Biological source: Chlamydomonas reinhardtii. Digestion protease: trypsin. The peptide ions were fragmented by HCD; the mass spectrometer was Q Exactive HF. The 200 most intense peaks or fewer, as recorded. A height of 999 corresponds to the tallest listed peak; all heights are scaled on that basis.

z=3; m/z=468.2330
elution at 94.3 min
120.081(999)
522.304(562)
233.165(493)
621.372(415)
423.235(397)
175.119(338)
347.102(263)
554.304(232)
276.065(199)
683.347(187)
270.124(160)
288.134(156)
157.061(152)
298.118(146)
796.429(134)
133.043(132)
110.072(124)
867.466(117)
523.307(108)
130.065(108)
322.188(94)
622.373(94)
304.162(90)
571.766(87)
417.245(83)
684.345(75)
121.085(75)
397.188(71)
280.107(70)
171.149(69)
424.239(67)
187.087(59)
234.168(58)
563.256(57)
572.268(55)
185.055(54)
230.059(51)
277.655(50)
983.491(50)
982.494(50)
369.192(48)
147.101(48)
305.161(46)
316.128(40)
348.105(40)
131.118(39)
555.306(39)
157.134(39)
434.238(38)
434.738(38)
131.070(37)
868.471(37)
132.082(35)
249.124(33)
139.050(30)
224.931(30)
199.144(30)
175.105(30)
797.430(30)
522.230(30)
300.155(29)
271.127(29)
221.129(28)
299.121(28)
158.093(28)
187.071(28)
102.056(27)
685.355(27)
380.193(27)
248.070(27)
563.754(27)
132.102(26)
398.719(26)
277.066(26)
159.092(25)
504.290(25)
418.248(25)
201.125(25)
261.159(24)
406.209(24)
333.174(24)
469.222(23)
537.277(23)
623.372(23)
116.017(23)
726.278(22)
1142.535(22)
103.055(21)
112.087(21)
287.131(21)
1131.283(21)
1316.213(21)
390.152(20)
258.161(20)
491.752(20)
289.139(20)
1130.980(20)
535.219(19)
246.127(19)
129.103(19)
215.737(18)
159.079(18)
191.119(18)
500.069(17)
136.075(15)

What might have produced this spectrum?
FIC[+57.0215]DALEHIER
Posterior probability: 99%

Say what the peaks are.
102.06 (imm(E)); 110.07 (imm(H)); 112.09 (imm(R-NH3)); 120.08 (imm(F)); 121.09 (imm(F) iso1); 133.04 (imm(C(cam))); 158.09 (y1-NH3); 175.12 (y1); 187.07 (internal DA); 233.17 (a2); 234.17 (a2 iso1); 248.07 (internal C[+57.0215]D-CO); 261.16 (b2); 276.07 (internal C[+57.0215]D); 277.07 (internal C[+57.0215]D iso1); 277.66 (y4²⁺); 287.13 (y2-NH3); 300.16 (internal DAL); 304.16 (y2); 333.17 (y5-H2O²⁺); 347.10 (internal C[+57.0215]DA); 348.11 (internal C[+57.0215]DA iso1); 380.19 (internal LEH); 398.72 (y6²⁺); 417.25 (y3); 418.25 (y3 iso1); 434.24 (y7²⁺); 434.74 (y7²⁺ iso1); 491.75 (y8²⁺); 537.28 (y4-NH3); 554.30 (y4); 555.31 (y4 iso1); 563.26 (y9-NH3²⁺); 563.75 (y9-NH3²⁺ iso1); 571.77 (y9²⁺); 572.27 (y9²⁺ iso1); 683.35 (y5); 684.35 (y5 iso1); 796.43 (y6); 797.43 (y6 iso1); 867.47 (y7); 868.47 (y7 iso1); 982.49 (y8); 983.49 (y8 iso1); 1142.54 (y9)

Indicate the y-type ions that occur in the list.
y1, y2, y3, y4, y5, y6, y7, y8 and y9.